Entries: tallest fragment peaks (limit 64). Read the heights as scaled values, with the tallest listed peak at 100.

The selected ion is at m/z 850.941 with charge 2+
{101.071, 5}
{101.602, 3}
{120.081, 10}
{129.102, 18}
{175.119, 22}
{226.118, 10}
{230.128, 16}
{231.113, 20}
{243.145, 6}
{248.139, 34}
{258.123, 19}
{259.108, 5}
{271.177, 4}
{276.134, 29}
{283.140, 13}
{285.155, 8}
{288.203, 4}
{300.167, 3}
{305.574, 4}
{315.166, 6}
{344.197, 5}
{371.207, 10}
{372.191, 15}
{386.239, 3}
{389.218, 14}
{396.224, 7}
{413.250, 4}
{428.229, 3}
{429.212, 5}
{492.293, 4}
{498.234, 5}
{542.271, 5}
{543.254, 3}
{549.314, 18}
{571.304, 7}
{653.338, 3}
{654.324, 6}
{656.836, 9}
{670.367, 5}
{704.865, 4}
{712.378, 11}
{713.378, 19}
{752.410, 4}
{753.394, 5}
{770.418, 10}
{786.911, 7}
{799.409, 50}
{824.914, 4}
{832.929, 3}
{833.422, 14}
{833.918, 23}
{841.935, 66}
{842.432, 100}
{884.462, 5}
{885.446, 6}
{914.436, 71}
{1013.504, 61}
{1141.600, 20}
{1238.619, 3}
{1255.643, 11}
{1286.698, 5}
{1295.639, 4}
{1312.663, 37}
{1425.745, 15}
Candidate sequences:
- QFLGNKVDSYGGFLR	0.99
PTMs: none; Share of listed intensity explained: 81%; Cleavages seen: 13 of 14; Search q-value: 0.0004; Protein match: Basement membrane-specific heparan sulfate proteoglycan core protein (Hspg2, Q05793); Location: 601-615; Neutral mass: 1699.867 Da; Order taken from the database: G12-F13
Fragment ions: {"842.432": "precursor-NH3^2", "914.436": "y8", "841.935": "precursor-H2O^2", "1013.504": "y9", "799.409": "y7", "1312.663": "y12", "248.139": "a2", "276.134": "b2", "175.119": "y1", "1141.600": "y10", "258.123": "b2-H2O", "713.378": "y13^2", "549.314": "y5", "1425.745": "y13", "372.191": "b3-NH3", "389.218": "b3", "1255.643": "y11", "712.378": "y6", "120.081": "immonium F", "371.207": "b3-H2O", "770.418": "b7-NH3", "656.836": "y12^2", "285.155": "int(LGN)", "571.304": "y10^2", "786.911": "y14^2", "243.145": "int(NK)", "885.446": "b8-NH3", "542.271": "b5-H2O", "259.108": "b2-NH3", "101.071": "a1", "670.367": "b6-H2O", "884.462": "b8-H2O", "429.212": "b4-NH3", "492.293": "y4", "704.865": "y13-NH3^2", "1295.639": "y12-NH3", "288.203": "y2", "271.177": "y2-NH3", "413.250": "int(LGNK)", "543.254": "b5-NH3", "300.167": "int(GNK)", "1238.619": "y11-NH3", "428.229": "b4-H2O"}

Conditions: Biological source: Mus musculus. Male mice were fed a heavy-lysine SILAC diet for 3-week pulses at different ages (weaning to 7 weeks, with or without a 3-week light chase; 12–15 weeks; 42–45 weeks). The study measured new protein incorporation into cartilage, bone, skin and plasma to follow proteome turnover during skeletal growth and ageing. The sample: treatment: pulsed SILAC heavy lysine diet. The protease used was trypsin. The method of fragmentation was HCD.